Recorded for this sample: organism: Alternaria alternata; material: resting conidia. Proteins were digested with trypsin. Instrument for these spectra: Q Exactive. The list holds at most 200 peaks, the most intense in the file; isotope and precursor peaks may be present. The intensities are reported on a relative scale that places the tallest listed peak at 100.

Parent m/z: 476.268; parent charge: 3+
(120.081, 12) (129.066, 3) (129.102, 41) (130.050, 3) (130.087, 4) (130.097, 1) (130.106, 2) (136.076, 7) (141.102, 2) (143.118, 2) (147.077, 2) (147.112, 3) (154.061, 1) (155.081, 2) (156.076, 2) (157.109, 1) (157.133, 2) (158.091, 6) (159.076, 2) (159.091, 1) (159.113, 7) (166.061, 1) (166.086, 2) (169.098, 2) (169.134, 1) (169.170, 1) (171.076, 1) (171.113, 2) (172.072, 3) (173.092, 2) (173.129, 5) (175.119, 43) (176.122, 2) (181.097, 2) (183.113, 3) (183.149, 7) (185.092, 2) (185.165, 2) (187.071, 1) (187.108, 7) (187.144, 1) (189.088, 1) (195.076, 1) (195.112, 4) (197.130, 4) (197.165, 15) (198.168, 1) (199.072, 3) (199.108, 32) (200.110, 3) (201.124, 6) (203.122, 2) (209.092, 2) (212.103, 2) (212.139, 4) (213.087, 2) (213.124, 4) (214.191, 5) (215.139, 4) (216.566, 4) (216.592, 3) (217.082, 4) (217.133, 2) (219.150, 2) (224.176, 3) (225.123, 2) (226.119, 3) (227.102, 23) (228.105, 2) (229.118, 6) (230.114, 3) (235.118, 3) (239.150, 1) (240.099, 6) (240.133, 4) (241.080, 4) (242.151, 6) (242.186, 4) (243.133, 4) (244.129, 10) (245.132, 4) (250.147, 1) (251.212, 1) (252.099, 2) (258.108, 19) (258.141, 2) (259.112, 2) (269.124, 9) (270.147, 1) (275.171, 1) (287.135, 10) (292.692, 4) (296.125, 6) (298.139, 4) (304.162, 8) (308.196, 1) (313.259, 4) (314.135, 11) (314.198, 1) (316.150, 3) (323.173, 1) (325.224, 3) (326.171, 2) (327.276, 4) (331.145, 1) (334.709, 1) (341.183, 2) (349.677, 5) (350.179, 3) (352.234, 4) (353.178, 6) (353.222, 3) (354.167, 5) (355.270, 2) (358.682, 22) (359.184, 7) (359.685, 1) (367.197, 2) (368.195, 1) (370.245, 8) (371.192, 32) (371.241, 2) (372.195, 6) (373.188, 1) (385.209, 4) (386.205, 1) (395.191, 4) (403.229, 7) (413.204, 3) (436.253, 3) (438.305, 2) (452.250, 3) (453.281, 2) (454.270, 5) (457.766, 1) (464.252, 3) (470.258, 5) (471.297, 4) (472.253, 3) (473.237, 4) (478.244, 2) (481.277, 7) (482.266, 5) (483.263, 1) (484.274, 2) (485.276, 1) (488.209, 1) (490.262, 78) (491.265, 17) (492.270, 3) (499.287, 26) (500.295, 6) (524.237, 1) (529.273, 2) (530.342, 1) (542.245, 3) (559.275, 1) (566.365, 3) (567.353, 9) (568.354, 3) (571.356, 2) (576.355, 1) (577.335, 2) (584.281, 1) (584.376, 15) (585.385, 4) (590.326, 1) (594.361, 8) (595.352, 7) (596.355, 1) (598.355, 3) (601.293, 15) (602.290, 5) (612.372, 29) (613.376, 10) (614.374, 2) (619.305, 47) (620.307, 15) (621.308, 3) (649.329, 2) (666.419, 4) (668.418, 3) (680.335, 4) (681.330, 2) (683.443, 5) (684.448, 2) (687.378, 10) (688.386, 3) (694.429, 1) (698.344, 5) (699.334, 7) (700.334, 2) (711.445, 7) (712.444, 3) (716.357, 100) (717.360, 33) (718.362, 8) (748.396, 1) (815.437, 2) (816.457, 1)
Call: KIQEIVPESVER - very high, 99%
Mods: none
Chemical formula: C62H107N17O21
Calculated mass: 1425.7827 Da
Intensity explained: 69%
Backbone bonds with an ion: 10 of 11
Order not shown by the fragments: K1-I2
Fragment annotation:
175.12 y1
304.16 y2
403.23 y3
490.26 y4
619.31 y5
716.36 y6
358.68 y6(2+)
242.19 b2
370.25 b3
499.29 b4
250.15 b4(2+)
612.37 b5
711.45 b6
157.11 y1-H2O
158.09 y1-NH3
287.14 y2-NH3
386.21 y3-NH3
472.25 y4-H2O
473.24 y4-NH3
601.29 y5-H2O
698.34 y6-H2O
699.33 y6-NH3
349.68 y6-H2O(2+)
224.18 b2-H2O
352.23 b3-H2O
353.22 b3-NH3
481.28 b4-H2O
482.27 b4-NH3
594.36 b5-H2O
214.19 a2
584.38 a5
683.44 a6
159.11 int(SV-CO)
169.10 int(SV-H2O)
169.13 int(VP-CO)
187.11 int(SV)
189.09 int(ES-CO)
197.13 int(VP)
199.07 int(ES-H2O)
199.11 int(PE-CO)
201.12 int(VE-CO)
209.09 int(PE-H2O)
215.14 int(EI-CO)
217.08 int(ES)
225.12 int(EI-H2O)
227.10 int(PE)
229.12 int(VE)
230.11 int(QE-CO)
240.10 int(QE-H2O)
242.15 int(IQ)
243.13 int(EI)
258.11 int(QE)
296.13 int(PES-H2O)
298.14 int(ESV-H2O)
314.14 int(PES)
316.15 int(ESV)
326.17 int(VPE)
371.19 int(IQE)
413.20 int(VPES)
470.26 int(QEIV)
484.27 int(IQEI)
542.25 int(PESVE)
176.12 y1 iso1
200.11 int(PE-CO) iso1
228.11 int(PE) iso1
259.11 int(QE) iso1
350.18 y6-H2O(2+) iso1
359.18 y6(2+) iso1
359.69 y6(2+) iso2
372.20 int(IQE) iso1
485.28 int(IQEI) iso1
491.27 y4 iso1
492.27 y4 iso2
500.30 b4 iso1
585.39 a5 iso1
613.38 b5 iso1
614.37 b5 iso2
620.31 y5 iso1
621.31 y5 iso2
684.45 a6 iso1
700.33 y6-NH3 iso1
712.44 b6 iso1
717.36 y6 iso1
718.36 y6 iso2